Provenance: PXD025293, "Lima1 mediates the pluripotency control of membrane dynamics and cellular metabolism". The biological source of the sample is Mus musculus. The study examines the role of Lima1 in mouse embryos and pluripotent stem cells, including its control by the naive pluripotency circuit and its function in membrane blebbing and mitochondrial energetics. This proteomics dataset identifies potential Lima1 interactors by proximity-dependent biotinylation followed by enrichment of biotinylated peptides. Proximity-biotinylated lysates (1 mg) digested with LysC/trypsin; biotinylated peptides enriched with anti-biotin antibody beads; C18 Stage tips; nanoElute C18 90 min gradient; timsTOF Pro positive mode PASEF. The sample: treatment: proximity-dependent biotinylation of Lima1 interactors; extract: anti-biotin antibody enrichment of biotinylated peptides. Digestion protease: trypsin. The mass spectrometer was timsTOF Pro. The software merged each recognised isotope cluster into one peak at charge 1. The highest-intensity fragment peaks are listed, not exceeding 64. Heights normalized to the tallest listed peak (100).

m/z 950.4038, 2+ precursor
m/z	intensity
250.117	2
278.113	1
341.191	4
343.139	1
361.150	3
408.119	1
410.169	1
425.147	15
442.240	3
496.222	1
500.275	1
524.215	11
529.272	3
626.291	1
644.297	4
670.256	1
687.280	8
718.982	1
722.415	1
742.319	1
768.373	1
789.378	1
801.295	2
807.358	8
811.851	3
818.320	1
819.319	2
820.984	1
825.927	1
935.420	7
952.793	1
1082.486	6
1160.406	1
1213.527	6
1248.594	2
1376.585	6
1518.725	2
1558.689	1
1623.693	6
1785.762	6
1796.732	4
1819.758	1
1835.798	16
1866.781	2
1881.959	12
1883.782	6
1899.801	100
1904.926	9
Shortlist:
1) NYM(ox)VYMFQYDSTHGK - near certain, 99%
Mods: oxidation on M3
Molecular formula: C85H118N20O26S2
Calculated monoisotopic mass: 1898.7968 Da
Error: -2.0 ppm
Share of listed intensity explained: 73%
Neutral mass: 1898.793 Da
Stretches of unproven order: H13-K15
Fragment ions:
a2	250.117
b2	278.113
y3	341.191
b3-CH4SO	361.150
b3-NH3	408.119
b3	425.147
y4	442.240
a4	496.222
b4	524.215
y5	529.272
y6-H2O	626.291
y6	644.297
b5-NH3	670.256
b5	687.280
b6-NH3	801.295
y7	807.358
y13 2+	811.851
b6	818.320
y8	935.420
y9	1082.486
y10	1213.527
y11	1376.585
y13-CH4SO	1558.689
y14	1785.762
precursor	1899.801